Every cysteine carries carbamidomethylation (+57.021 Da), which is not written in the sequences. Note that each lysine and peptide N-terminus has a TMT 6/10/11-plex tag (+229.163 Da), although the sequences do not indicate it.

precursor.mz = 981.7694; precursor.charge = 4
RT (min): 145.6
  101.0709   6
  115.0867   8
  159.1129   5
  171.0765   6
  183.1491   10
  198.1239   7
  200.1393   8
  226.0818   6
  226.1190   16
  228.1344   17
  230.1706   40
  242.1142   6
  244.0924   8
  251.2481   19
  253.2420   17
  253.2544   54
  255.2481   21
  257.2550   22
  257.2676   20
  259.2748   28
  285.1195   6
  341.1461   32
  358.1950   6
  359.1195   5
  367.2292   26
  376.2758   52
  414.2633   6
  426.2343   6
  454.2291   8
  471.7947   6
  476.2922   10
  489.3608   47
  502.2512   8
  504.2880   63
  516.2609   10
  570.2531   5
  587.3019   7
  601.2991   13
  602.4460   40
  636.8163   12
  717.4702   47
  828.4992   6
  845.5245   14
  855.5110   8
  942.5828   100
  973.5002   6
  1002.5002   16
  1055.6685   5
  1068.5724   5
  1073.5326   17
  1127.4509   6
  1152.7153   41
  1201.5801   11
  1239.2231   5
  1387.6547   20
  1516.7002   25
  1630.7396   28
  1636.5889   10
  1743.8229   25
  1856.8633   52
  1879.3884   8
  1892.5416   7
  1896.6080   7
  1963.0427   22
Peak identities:
376.2758 → y1
489.3608 → y2
602.4460 → y3
717.4702 → y4
845.5245 → y5
942.5828 → y6
471.7947 → y6++
1055.6685 → y7
1152.7153 → y8
367.2292 → b1
504.2880 → b2
358.1950 → b4++
1002.5002 → b7
1073.5326 → b8
1201.5801 → b9
601.2991 → b9++
636.8163 → b10++
1387.6547 → b11
1516.7002 → b12
1630.7396 → b13
1743.8229 → b14
828.4992 → y5-NH3
414.2633 → y5-H2O++
476.2922 → a2
198.1239 → int PQ-CO
200.1393 → int NL-CO
226.0818 → int EN-H2O
226.1190 → int PQ
228.1344 → int NL
244.0924 → int EN
341.1461 → int PQD
359.1195 → int DEN
454.2291 → int LPQD
570.2531 → int PNATDA
101.0709 → Imm-Q
230.1706 → whole tag
Possible identities:
1) HHPNATDAQADENLNLLNTSASVEPLPQDLLK, almost certain
Monoisotopic mass: 3923.0431 Da
Mass error: +1.4 ppm
Matched intensity: 67%
Bond coverage: 19 of 31
Source protein: DNA replication licensing factor MCM2 (MGAL_10B053818, A0A8B6EC17)
Precursor neutral mass: 3923.048 Da
Stretches of unproven order: P3-N4, A5-D7, N15-E24

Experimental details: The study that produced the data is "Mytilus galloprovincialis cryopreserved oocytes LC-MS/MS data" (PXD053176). The biological source of the sample is Mytilus galloprovincialis. Experimental condition: material: oocytes; multiplexed conditions: seawater control, DMSO 1.5 M, ethylene glycol 1.5 M, each cryoprotectant with flash freezing or monitored slow freezing; fraction: 4. enzyme=trypsin. Analysis was carried out on LTQ Orbitrap Elite.